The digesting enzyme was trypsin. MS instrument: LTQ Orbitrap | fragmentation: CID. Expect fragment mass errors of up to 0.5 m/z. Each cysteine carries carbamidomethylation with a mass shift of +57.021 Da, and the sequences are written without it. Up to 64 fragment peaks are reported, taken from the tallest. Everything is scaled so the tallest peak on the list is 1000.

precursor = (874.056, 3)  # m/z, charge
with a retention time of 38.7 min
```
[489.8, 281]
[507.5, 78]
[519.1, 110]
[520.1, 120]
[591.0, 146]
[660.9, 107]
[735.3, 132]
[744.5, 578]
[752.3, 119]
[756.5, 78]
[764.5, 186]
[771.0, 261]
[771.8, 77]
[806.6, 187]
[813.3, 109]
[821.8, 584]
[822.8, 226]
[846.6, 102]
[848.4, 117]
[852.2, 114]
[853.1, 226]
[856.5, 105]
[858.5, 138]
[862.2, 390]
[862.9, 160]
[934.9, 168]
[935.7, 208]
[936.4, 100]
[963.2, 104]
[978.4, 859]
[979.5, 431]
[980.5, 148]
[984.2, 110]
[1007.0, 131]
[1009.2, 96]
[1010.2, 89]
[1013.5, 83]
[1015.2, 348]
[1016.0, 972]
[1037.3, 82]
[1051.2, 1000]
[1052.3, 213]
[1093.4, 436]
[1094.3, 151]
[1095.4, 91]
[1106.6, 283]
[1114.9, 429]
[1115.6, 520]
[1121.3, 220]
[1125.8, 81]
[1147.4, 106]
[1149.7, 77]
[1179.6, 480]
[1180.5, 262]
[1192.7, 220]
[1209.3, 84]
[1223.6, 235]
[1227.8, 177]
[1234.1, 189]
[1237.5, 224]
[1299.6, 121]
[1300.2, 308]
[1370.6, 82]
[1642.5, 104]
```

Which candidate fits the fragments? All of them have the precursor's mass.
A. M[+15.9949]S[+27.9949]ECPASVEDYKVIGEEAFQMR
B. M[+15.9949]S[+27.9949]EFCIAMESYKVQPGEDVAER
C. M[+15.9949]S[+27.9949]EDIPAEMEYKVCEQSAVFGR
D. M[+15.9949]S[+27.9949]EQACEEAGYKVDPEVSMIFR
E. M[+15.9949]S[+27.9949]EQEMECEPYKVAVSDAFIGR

Select D (M[+15.9949]S[+27.9949]EQACEEAGYKVDPEVSMIFR). Tally of matched b and y ions: 6 for A, 6 for B, 8 for C, 25 for D and 8 for E.

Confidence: 90%
Explained peaks: y6 (752.3) | y8 (978.4) | y9 (1093.4) | y10 (1192.7) | y11^2 (660.9) | y13^2 (771.0) | y14^2 (806.6) | y16^2 (935.7) | y17^2 (1015.2) | y18^2 (1051.2) | y19^2 (1114.9) | y20^2 (1179.6) | y21^2 (1237.5) | b4 (520.1) | b5 (591.0) | b8 (1009.2) | b11 (1300.2) | b13^2 (764.5) | b14 (1642.5) | b14^2 (821.8) | b16^2 (934.9) | b17^2 (984.2) | b20^2 (1149.7) | b21^2 (1223.6) | y6-17 (735.3) | a7 (852.2) | b7-18 or y15-18^2 (862.2) | y8 iso1 (979.5) | y9 iso1 (1094.3)